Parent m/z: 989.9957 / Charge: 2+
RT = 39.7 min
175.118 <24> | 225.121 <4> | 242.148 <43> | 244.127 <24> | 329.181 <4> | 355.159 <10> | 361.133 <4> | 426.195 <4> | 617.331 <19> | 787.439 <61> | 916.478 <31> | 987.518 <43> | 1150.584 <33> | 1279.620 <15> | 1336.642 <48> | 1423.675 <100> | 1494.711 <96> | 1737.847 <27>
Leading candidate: LQSGVASGEYAEGLNSQIR, very strong, 99%
Modifications: none | Chemical formula: C83H135N25O31 | Theoretical neutral mass: 1977.9756 Da | Cleavages seen: 12 of 18 | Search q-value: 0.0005 | Observed mass: 1977.977 Da | Stretches of unproven order: L1-Q2, G4-V5, G13-L14, N15-I18
Matched peaks: 175.12 y1+; 225.12 b2-NH3+; 242.15 b2+; 244.13 SGV internal; 329.18 b3+; 617.33 y5+; 787.44 y7+; 916.48 y8+; 987.52 y9+; 1150.58 y10+; 1279.62 y11+; 1336.64 y12+; 1423.68 y13+; 1494.71 y14+; 1737.85 y17+

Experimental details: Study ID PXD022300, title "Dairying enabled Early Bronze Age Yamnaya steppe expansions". Sample conditions: organism: Homo sapiens; material: dental calculus (ancient). The protease here was trypsin. What were the spectra measured on? Q Exactive HF.